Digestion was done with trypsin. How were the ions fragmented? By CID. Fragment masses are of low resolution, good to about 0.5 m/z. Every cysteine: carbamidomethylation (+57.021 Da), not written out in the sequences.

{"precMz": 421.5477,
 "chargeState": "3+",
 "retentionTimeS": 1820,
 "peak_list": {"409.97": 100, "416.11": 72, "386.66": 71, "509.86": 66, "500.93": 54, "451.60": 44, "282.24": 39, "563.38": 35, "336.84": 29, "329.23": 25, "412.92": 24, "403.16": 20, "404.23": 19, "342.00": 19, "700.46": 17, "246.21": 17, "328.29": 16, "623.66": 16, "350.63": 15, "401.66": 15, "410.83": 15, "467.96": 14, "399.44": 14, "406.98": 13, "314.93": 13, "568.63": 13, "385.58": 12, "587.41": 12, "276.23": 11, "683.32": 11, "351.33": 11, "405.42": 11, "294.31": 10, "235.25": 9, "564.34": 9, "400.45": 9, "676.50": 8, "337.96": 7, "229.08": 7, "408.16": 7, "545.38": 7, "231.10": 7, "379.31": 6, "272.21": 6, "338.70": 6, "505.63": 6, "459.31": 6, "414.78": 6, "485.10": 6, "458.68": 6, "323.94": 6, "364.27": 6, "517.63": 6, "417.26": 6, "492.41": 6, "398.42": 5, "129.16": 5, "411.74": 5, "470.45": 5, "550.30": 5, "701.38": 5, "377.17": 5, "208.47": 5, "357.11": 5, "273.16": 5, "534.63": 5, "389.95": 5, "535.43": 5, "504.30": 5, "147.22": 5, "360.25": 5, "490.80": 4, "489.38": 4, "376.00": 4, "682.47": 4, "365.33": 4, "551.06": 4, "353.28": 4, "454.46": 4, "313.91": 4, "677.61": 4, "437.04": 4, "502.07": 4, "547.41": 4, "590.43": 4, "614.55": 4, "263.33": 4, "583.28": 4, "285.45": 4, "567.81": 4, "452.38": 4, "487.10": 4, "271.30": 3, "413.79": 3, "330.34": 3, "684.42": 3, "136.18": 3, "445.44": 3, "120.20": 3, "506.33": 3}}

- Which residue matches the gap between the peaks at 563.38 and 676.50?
  Here the gap is 113.12, a match for leucine or isoleucine (L/I) with its residue mass of 113.08.

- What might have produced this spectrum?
  QSHAYIFSGPR
Confidence: 99%

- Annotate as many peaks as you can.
  282.24 is y5^2+; 563.38 is y5; 329.23 is y3; 700.46 is b6; 350.63 is b6^2+; 467.96 is b8^2+; 587.41 is b5; 294.31 is b5^2+; 564.34 is y5 isotope; 676.50 is y6; 272.21 is y2; 701.38 is b6 isotope; 353.28 is b3; 677.61 is y6 isotope; 136.18 is immonium Y; 120.20 is immonium F

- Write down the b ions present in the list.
  b3, b5, b6 and b8.

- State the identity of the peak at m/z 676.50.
  For m/z 676.50, the assignment is y6: the last 6 residues (IFSGPR), charge 1+.

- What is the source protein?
  DNA-directed DNA polymerase (dnaX, A0A0H3K6D2), residues 37 to 47.

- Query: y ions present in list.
  y2, y3, y5 and y6.